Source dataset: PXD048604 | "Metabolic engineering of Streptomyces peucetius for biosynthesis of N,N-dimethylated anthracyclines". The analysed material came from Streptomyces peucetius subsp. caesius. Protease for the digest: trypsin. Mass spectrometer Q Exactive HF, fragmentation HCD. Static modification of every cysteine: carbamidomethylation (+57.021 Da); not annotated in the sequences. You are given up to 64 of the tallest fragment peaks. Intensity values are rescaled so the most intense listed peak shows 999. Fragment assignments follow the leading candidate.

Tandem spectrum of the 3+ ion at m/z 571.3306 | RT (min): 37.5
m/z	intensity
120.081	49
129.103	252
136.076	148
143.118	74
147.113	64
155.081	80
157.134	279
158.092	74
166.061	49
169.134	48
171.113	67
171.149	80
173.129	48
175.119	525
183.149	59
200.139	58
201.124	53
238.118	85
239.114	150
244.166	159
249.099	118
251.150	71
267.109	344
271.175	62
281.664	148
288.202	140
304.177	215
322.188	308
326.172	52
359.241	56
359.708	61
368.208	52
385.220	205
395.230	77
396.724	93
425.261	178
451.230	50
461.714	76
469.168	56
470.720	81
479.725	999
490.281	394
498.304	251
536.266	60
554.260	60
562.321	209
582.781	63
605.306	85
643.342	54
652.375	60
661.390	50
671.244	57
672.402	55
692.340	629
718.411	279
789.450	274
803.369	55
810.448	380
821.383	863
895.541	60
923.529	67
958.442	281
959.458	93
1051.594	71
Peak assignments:
| m/z | ion |
|---|---|
| 175.12 | y(1) +R |
| 288.20 | y(2) +L |
| 425.26 | y(3) +H |
| 562.32 | y(4) +H |
| 281.66 | y(4)²⁺ |
| 661.39 | y(5) +V |
| 718.41 | y(6) +G |
| 359.71 | y(6)²⁺ |
| 789.45 | y(7) +A |
| 395.23 | y(7)²⁺ |
| 385.22 | b(3) +RLD |
| 498.30 | b(4) +I |
| 652.38 | b(6) +PG |
| 810.45 | b(8) +TG |
| 923.53 | b(9) +L |
| 1051.59 | b(11) +AG |
| 158.09 | y(1)-NH3 |
| 271.18 | y(2)-NH3 |
| 368.21 | b(7)-H2O²⁺ |
| 396.72 | b(8)-H2O²⁺ |
| 895.54 | a(9) |
| 326.17 | int(DIP) |
ID: RLDIPGTGLAGVHHLR [0.99]
Elemental formula: C75H126N26O20
Error: +3.4 ppm
Explained intensity: 33%
Bonds covered: 11 of 15
Protein: FAD-dependent oxidoreductase (OGH68_11210, A0ABY6I7N7)
Neutral mass: 1710.970 Da
Residues the ladder does not order: R1-D3, P5-G6, T7-G8